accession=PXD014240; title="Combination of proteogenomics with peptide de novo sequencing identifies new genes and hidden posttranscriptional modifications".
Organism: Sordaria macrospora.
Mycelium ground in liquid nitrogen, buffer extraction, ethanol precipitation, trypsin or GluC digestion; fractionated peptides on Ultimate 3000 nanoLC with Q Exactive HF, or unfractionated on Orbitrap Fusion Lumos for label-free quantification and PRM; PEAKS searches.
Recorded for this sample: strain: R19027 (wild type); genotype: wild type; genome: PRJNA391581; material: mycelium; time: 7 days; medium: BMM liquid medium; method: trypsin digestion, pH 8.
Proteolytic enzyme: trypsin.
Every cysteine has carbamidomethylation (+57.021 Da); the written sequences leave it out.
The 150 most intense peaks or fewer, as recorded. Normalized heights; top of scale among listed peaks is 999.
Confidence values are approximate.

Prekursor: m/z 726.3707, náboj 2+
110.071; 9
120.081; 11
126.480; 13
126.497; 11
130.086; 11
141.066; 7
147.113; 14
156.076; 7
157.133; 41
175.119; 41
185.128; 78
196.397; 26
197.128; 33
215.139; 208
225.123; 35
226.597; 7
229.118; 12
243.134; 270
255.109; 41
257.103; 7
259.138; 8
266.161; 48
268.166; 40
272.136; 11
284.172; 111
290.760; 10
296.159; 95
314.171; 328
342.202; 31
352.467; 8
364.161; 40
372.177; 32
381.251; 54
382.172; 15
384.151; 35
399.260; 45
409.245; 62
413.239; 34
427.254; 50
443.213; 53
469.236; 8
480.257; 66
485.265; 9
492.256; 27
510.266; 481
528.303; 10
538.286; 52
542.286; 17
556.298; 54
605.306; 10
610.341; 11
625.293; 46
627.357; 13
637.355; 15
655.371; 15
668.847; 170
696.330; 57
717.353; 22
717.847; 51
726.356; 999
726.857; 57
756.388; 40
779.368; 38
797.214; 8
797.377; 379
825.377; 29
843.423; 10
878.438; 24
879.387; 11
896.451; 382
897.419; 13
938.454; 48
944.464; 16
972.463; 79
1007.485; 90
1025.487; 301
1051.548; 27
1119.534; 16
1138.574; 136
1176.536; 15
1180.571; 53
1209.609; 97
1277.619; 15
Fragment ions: 110.071 imm. H | 130.086 y1-NH3 | 147.113 y1 | 157.133 int. LA-CO | 185.128 int. LA | 215.139 a2 | 225.123 b2-H2O | 229.118 int. EV | 243.134 b2 | 266.161 y2-H2O | 284.172 y2 | 296.159 b3-H2O | 314.171 b3 | 342.202 int. LEV | 364.161 int. PEH | 399.260 a4 | 409.245 b4-H2O | 413.239 int. ALEV | 427.254 b4 | 492.256 y4-H2O | 510.266 y4 | 528.303 a5 | 538.286 b5-H2O | 556.298 b5 | 605.306 y11++ | 625.293 y5 | 637.355 b6-H2O | 655.371 b6 | 779.368 y7-H2O | 797.377 y7 | 878.438 y8-H2O | 896.451 y8 | 1007.485 y9-H2O | 1025.487 y9 | 1138.574 y10 | 1209.609 y11
Match: ELALEVATDPEHK, probability 95%
Mods: none
Formula: C63H102N16O23
Precursor mass error: -2.4 ppm
Matched intensity: 61%
Backbone bonds with an ion: 9 of 12
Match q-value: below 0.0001
Taxon: Sordaria macrospora
Order not shown by the fragments: E1-L2, A7-T8, P10-E11
Likely co-fragmented peptide: DREILESEFGTR (2+), giving 175.119 y1 | 272.136 b2 | 480.257 y4 | 696.330 y6 | 756.388 b6 | 825.377 y7 | 843.423 b7 | 938.454 y8 | 972.463 b8 | 1051.548 y9 | 1119.534 b9